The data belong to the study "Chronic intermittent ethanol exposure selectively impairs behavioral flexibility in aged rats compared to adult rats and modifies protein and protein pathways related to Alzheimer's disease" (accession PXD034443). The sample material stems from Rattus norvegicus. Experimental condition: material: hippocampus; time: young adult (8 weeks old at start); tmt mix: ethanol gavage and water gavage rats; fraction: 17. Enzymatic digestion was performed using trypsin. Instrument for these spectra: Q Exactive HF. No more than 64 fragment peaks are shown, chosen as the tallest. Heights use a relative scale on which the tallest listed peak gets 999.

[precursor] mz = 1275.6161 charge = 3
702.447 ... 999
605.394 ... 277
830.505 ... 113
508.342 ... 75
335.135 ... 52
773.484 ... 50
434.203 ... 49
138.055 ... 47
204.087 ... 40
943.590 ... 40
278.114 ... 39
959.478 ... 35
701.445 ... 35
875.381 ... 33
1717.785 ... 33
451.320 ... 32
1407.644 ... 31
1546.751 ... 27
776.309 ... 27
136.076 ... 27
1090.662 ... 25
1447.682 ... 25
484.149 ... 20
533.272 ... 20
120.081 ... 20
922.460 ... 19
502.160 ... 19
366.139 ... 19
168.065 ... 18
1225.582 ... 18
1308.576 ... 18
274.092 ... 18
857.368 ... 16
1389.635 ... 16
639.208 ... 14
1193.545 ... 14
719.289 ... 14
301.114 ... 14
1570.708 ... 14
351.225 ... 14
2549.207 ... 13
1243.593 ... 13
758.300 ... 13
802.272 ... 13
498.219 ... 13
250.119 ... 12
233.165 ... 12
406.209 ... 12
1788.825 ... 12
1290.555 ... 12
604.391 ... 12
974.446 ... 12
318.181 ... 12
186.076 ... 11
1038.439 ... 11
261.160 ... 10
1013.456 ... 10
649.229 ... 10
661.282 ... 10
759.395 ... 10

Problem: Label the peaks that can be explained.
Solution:
451.32  y(1) +K[TMTpro]
508.34  y(2) +G
605.39  y(3) +P
702.45  y(4) +P
773.48  y(5) +A
830.51  y(6) +G
943.59  y(7) +L
1090.66  y(8) +F
278.11  b(2) +NY
335.14  b(3) +G
434.20  b(4) +V
533.27  b(5) +V
1193.55  b(11)
1308.58  b(12) +D
1407.64  b(13) +V
1570.71  b(14) +Y
1013.46  b(10)-NH3
1290.56  b(12)-H2O
1389.64  b(13)-H2O
250.12  a(2)
406.21  a(4)
233.17  internal-LF-CO
261.16  internal-LF
301.11  internal-NGE
318.18  internal-FLG
719.29  internal-PDDLYD
120.08  Imm-F
136.08  Imm-Y

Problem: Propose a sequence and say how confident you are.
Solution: NYGVVGPDDLYDVYC[Carbamidomethyl]YAEDLNGELFLGAPPGK[TMTpro] [very high, 99%]

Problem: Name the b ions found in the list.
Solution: b2, b3, b4, b5, b11, b12, b13 and b14.

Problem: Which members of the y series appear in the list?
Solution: y1, y2, y3, y4, y5, y6, y7 and y8.

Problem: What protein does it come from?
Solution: Brevican core protein (Bcan, P55068), residues 235 to 266.

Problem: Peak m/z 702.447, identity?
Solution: At m/z 702.447: y(4), corresponding to the last 4 residues (PPGK), charge 1+.